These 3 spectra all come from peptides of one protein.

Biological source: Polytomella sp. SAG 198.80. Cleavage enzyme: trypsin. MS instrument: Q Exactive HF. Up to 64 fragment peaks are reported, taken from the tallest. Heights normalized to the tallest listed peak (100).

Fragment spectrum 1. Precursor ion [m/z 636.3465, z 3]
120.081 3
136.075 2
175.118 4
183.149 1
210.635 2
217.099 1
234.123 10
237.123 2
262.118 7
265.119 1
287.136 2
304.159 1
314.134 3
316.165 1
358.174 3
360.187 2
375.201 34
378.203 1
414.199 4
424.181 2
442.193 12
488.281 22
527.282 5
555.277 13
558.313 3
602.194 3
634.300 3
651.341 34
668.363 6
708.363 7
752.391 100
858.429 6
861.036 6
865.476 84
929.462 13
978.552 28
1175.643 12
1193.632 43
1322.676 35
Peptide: NFLLPESGAILTYLAER, 98%
Labelled peaks:
120.081 3 immonium F
136.075 2 immonium Y
175.118 4 y1
183.149 1 n/a
210.635 2 n/a
217.099 1 n/a
234.123 10 a2
237.123 2 internal-TY-CO
262.118 7 b2
265.119 1 internal-TY
287.136 2 y2-NH3
304.159 1 y2
314.134 3 internal-PES
316.165 1 n/a
358.174 3 b3-NH3
360.187 2 n/a
375.201 34 b3
378.203 1 n/a
414.199 4 n/a
424.181 2 n/a
442.193 12 internal-PESGA
488.281 22 b4
527.282 5 n/a
555.277 13 internal-PESGAI
558.313 3 n/a
602.194 3 n/a
634.300 3 n/a
651.341 34 y5
668.363 6 n/a
708.363 7 n/a
752.391 100 y6
858.429 6 b8
861.036 6 n/a
865.476 84 y7
929.462 13 b9
978.552 28 y8
1175.643 12 y11-H2O
1193.632 43 y11
1322.676 35 y12

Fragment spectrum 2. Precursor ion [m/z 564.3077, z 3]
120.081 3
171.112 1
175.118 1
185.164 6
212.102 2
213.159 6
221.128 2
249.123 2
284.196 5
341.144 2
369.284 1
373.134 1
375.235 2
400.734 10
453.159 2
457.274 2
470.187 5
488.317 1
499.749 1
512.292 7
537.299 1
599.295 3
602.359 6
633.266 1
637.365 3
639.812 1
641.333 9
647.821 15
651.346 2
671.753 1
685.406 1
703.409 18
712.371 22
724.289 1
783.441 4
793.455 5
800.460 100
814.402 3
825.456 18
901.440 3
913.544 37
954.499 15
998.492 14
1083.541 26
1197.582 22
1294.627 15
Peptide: LGLIPNEEIAEHSLR, 99%
Labelled peaks:
120.081 3 n/a
171.112 1 b2
175.118 1 y1
185.164 6 n/a
212.102 2 n/a
213.159 6 n/a
221.128 2 n/a
249.123 2 n/a
284.196 5 b3
341.144 2 internal-PNE
369.284 1 n/a
373.134 1 internal-NEE
375.235 2 y3
400.734 10 n/a
453.159 2 n/a
457.274 2 n/a
470.187 5 internal-PNEE
488.317 1 n/a
499.749 1 n/a
512.292 7 y4
537.299 1 n/a
599.295 3 y10^2
602.359 6 n/a
633.266 1 n/a
637.365 3 n/a
639.812 1 n/a
641.333 9 y5
647.821 15 y11^2
651.346 2 n/a
671.753 1 n/a
685.406 1 n/a
703.409 18 n/a
712.371 22 y6
724.289 1 n/a
783.441 4 n/a
793.455 5 n/a
800.460 100 n/a
814.402 3 n/a
825.456 18 y7
901.440 3 n/a
913.544 37 n/a
954.499 15 y8
998.492 14 n/a
1083.541 26 y9
1197.582 22 y10
1294.627 15 y11
Probably mixed in: LVLPTNTLVR [z=2] - b2 213.159, y4 488.317, y5 602.359, y6 703.409, y7 800.460, y8 913.544

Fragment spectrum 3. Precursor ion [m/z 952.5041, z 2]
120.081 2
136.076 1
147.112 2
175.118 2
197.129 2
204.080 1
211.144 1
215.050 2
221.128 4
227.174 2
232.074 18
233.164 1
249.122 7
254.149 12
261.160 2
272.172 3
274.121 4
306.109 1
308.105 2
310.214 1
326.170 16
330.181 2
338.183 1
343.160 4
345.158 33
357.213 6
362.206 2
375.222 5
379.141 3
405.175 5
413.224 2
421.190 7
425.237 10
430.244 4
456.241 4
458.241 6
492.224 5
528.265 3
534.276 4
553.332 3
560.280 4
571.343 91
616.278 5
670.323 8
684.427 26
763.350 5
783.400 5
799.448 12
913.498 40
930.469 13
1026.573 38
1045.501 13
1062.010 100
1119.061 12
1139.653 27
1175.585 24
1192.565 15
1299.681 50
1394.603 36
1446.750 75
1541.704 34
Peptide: AC[+57.0215]LLFC[+57.0215]LLNDLPVEVK, 99%
Labelled peaks:
120.081 2 immonium F
136.076 1 n/a
147.112 2 y1
175.118 2 n/a
197.129 2 internal-PV
204.080 1 a2
211.144 1 internal-LP
215.050 2 n/a
221.128 4 n/a
227.174 2 internal-LL
232.074 18 b2
233.164 1 internal-LF-CO
249.122 7 n/a
254.149 12 n/a
261.160 2 internal-LF
272.172 3 n/a
274.121 4 internal-C[+57.0215]L
306.109 1 n/a
308.105 2 internal-FC[+57.0215]
310.214 1 n/a
326.170 16 internal-DLP
330.181 2 n/a
338.183 1 n/a
343.160 4 internal-LND
345.158 33 b3
357.213 6 y3-H2O
362.206 2 n/a
375.222 5 y3
379.141 3 n/a
405.175 5 n/a
413.224 2 n/a
421.190 7 internal-LFC[+57.0215]
425.237 10 internal-DLPV
430.244 4 a4
456.241 4 internal-LLND
458.241 6 b4
492.224 5 n/a
528.265 3 n/a
534.276 4 internal-C[+57.0215]LLF
553.332 3 y5-H2O
560.280 4 n/a
571.343 91 y5
616.278 5 n/a
670.323 8 n/a
684.427 26 y6
763.350 5 n/a
783.400 5 n/a
799.448 12 y7
913.498 40 y8
930.469 13 n/a
1026.573 38 y9
1045.501 13 n/a
1062.010 100 n/a
1119.061 12 n/a
1139.653 27 y10
1175.585 24 n/a
1192.565 15 n/a
1299.681 50 y11
1394.603 36 n/a
1446.750 75 y12
1541.704 34 n/a

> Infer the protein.
GST N-terminal domain-containing protein (PPAR00522_LOCUS17437, A0A7S0VEM9, Polytomella parva).

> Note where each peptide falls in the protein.
ACLLFCLLNDLPVEVK (16-31), NFLLPESGAILTYLAER (63-79), LGLIPNEEIAEHSLR (125-139).

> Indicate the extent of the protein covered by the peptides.
That is 48 of 282 residues, so 17%.